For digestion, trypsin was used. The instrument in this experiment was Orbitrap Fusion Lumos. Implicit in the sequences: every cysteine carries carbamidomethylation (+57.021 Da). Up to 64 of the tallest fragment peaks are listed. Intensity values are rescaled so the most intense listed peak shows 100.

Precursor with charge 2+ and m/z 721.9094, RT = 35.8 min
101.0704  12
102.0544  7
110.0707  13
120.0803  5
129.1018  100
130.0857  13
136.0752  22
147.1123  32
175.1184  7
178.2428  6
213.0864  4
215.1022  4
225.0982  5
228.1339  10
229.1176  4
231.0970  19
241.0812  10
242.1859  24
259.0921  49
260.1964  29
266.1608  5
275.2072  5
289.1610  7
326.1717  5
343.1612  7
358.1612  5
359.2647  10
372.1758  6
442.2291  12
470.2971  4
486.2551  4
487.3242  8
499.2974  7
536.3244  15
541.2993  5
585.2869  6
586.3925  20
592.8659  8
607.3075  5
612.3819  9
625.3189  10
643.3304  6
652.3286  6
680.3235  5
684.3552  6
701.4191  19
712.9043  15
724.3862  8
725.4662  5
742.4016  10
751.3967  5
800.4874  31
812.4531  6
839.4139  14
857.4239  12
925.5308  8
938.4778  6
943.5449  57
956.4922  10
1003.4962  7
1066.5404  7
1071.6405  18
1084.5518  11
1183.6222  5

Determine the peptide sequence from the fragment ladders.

The neutral mass is 1441.804 Da for the 2+ precursor at m/z 721.9094.

y fragments, read from the C-terminus, starting with one water and one proton (19.018):
y1 147.1123: +128.0945 = K
y2 260.1964: +113.0841 = L/I
y3 359.2647: +99.0683 = V
y4 487.3242: +128.0595 = Q
y5 586.3925: +99.0683 = V
y6 701.4191: +115.0266 = D
y7 800.4874: +99.0683 = V
y8 943.5449: +143.0575 = E(+14.02)
y9 1071.6405: +128.0956 = K
From the last y ion to the intact peptide (MH+): 371.17 = unidentified residues

Take a proton (1.007) as the start and read the b series from the N-terminus:
b2 259.0921: +258.0848 = a mass that would fit E + E
b3 372.1758: +113.0837 = L/I
b 643.3304: +271.1546 = unidentified residues
b 742.4016: +99.0712 = V
b 857.4239: +115.0223 = D
b 956.4922: +99.0683 = V
b 1084.5518: +128.0596 = Q
b 1183.6222: +99.0704 = V
Last b -> MH+ - H2O (whole peptide): 241.18 = a gap that may be K + L/I (this step gives no order)

So far the sequence reads <gap 258.0848>LKE(+14.02)VDVQVLK, with masses in place of the unread parts. I and L are not distinguished.

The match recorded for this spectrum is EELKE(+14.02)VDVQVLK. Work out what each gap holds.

258.0848: EE, 258.085 by calculation
Its calculated mass is 1441.803 Da, and the precursor gives 1441.804.

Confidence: 90%
Assignments: y1 = 147.1123, y2 = 260.1964, y3 = 359.2647, y4 = 487.3242, y5 = 586.3925, y6 = 701.4191, y7 = 800.4874, y8 = 943.5449, y9 = 1071.6405, y9++ = 536.3244, y10++ = 592.8659, b2 = 259.0921, b3 = 372.1758, b5 = 643.3304, b6 = 742.4016, b7 = 857.4239, b8 = 956.4922, b9 = 1084.5518, b10 = 1183.6222, y1-H2O = 129.1018, y1-NH3 = 130.0857, y2-H2O = 242.1859, y4-NH3 = 470.2971, y8-H2O = 925.5308, b2-H2O = 241.0812, b5-H2O = 625.3189, b6-H2O = 724.3862, b7-H2O = 839.4139, b8-H2O = 938.4778, b9-H2O = 1066.5404, a1 = 102.0544, a2 = 231.0970, p-H2O++ = 712.9043, int VD = 215.1022, int VQ = 228.1339, int DVQ = 343.1612, int E(+14.02)VD = 358.1612, int VDVQ = 442.2291, int KE(+14.02)VD = 486.2551, imm. Q = 101.0704